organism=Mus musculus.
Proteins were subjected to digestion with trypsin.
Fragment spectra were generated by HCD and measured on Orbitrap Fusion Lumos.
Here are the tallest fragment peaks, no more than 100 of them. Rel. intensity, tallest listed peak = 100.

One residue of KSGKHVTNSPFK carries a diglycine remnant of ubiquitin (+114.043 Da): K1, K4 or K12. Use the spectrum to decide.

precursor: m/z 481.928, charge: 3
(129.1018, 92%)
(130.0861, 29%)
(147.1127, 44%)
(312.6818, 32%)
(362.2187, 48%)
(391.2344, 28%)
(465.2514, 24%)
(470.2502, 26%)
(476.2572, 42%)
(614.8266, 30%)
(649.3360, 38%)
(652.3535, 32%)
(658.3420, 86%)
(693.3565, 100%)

Modification at K4 explains y10++ at 614.8266 and y11++ at 658.3420; modification at K1 does not. The ion evidence from y1 at 147.1127, b5 at 652.3535 and y6 at 693.3565 matches a modified K4 and not a modification on K12. The modification lies on K4, hence KSGK[GG]HVTNSPFK.

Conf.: secure
Peak annotations: 129.1018 -> y1-H2O; 130.0861 -> y1-NH3; 147.1127 -> y1; 391.2344 -> y3; 476.2572 -> precursor-NH3+++; 614.8266 -> y10++; 649.3360 -> b11++; 652.3535 -> b5; 658.3420 -> y11++; 693.3565 -> y6